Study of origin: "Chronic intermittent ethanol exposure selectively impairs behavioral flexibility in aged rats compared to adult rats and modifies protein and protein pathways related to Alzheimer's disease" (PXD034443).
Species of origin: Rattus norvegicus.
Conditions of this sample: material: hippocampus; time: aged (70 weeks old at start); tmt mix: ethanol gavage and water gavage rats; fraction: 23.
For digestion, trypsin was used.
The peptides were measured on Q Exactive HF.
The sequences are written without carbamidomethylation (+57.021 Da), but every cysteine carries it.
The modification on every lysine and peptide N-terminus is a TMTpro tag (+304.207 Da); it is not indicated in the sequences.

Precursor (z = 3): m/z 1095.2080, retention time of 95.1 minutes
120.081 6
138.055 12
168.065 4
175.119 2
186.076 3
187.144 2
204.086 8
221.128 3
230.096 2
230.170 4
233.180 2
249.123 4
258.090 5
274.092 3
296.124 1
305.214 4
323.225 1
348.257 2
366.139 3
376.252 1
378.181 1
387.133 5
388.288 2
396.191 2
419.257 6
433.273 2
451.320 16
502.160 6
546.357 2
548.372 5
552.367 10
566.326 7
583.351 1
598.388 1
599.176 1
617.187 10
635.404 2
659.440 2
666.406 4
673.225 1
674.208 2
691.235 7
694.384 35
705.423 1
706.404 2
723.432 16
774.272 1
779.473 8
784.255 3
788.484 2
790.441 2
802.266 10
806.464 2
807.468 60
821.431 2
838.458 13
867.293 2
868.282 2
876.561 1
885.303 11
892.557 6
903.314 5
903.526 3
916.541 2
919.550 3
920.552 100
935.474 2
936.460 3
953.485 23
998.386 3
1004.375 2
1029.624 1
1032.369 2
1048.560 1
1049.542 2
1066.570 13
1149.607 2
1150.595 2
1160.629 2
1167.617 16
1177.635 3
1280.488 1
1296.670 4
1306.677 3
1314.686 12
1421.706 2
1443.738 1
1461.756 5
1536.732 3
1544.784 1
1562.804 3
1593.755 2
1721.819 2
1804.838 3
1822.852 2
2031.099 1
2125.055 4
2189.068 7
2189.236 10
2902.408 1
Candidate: NFQILPCEDDGQTFFTLDDGNTK (99%)
Formula: C132[13C]14H221N31[15N]4O48S
Calculated mass: 3282.6000 Da
Mass error: +0.7 ppm
Residues whose order the peaks leave open: P6-C7
Interpreted peaks: 120.081 [Imm-F], 221.128 [internal TF-CO], 230.096 [internal PC-CO], 249.123 [internal TF], 258.090 [internal PC], 305.214 [whole tag], 378.181 [internal TFF-H2O], 387.133 [internal PCE], 396.191 [internal TFF], 419.257 [b1], 451.320 [y1], 502.160 [internal PCED], 552.367 [y2], 566.326 [b2], 617.187 [internal PCEDD], 666.406 [y3], 674.208 [internal PCEDDG], 694.384 [b3], 705.423 [y4-H2O], 706.404 [y4-NH3], 723.432 [y4], 779.473 [a4], 790.441 [b4-NH3], 807.468 [b4], 821.431 [y5-NH3], 838.458 [y5], 892.557 [a5], 903.526 [b5-NH3], 920.552 [b5], 935.474 [y6-H2O], 936.460 [y6-NH3], 953.485 [y6], 1048.560 [y7-H2O], 1049.542 [y7-NH3], 1066.570 [y7], 1149.607 [y8-H2O], 1150.595 [y8-NH3], 1167.617 [y8], 1177.635 [b7], 1296.670 [y9-H2O], 1306.677 [b8], 1314.686 [y9], 1421.706 [b9], 1443.738 [y10-H2O], 1461.756 [y10], 1536.732 [b10], 1544.784 [y11-H2O], 1562.804 [y11], 1593.755 [b11], 1721.819 [b12], 1804.838 [b13-H2O], 1822.852 [b13]